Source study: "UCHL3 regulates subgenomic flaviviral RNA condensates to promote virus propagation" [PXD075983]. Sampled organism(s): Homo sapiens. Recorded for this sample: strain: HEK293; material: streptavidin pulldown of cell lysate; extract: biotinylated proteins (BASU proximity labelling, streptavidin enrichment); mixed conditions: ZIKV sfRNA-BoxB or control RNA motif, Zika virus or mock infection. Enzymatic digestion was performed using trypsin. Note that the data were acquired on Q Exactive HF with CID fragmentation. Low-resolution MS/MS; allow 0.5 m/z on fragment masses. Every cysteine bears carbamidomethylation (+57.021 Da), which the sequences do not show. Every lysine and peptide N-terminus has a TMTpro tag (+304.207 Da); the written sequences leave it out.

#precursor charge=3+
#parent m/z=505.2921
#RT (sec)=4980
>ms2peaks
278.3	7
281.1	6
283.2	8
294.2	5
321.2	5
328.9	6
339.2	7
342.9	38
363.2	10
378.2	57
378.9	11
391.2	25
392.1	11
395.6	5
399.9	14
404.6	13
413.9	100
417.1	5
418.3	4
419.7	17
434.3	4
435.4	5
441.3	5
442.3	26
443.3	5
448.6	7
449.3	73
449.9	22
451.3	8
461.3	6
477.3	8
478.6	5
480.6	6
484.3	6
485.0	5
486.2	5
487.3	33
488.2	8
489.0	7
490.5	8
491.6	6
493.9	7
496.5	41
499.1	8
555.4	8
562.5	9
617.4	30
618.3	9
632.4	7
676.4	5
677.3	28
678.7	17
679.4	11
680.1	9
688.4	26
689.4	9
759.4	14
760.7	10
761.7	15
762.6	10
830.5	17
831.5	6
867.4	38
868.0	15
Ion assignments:
* 391.2 = y3
* 617.4 = y5
* 688.4 = y6
* 759.4 = y7
* 830.5 = y8
* 442.3 = b1
* 555.4 = b2
* 342.9 = b3++
* 378.2 = b4++
* 413.9 = b5++
* 449.3 = b6++
* 562.5 = b8++
* 486.2 = y4-H2O
* 487.3 = y4-NH3
* 443.3 = b1 isotope
* 488.2 = y4-NH3 isotope
* 618.3 = y5 isotope
* 689.4 = y6 isotope
* 831.5 = y8 isotope
Peptide candidates:
- HLEAAALLSER	0.99
Mods: only the fixed ones
Mass error: -2.6 ppm
Bond coverage: 7 of 10
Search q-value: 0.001
Protein match: tRNA (adenine(58)-N(1))-methyltransferase non-catalytic subunit TRM6 (TRMT6, Q9UJA5)
Protein positions: 357-367
Protein's organism: Homo sapiens
Measured neutral mass: 1512.854 Da
Order not shown by the fragments: S9-R11